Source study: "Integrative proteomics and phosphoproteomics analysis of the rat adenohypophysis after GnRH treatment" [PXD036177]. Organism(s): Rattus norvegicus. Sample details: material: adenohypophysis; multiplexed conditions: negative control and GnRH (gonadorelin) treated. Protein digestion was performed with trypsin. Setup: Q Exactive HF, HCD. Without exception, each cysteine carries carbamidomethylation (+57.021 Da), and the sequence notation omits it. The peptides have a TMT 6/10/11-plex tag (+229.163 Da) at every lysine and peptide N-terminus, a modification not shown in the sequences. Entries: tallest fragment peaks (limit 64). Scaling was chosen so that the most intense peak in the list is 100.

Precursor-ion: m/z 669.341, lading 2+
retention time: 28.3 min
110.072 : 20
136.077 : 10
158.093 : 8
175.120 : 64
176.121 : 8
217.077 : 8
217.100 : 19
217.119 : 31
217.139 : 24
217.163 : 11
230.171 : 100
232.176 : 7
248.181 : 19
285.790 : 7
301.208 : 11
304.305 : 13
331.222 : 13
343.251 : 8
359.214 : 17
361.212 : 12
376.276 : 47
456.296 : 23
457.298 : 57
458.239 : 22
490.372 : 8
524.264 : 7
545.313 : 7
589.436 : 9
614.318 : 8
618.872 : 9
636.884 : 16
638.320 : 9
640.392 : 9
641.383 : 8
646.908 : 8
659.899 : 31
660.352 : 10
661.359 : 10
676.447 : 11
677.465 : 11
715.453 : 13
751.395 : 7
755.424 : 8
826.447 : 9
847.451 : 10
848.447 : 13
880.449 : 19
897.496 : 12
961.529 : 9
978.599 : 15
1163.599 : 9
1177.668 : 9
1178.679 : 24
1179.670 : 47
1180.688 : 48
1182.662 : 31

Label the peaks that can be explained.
{"175.120": "y1", "458.239": "y4", "361.212": "b1", "638.320": "b3", "751.395": "b4", "880.449": "b5", "158.093": "y1-NH3", "136.077": "imm Y", "230.171": "tag ion", "176.121": "y1 M+1"}

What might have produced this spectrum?
#1 MYNIEPADR (secure)

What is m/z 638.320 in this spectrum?
What appears at m/z 638.320 is b3, namely the first 3 residues (MYN), charge 1+.

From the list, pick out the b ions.
b1, b3, b4 and b5.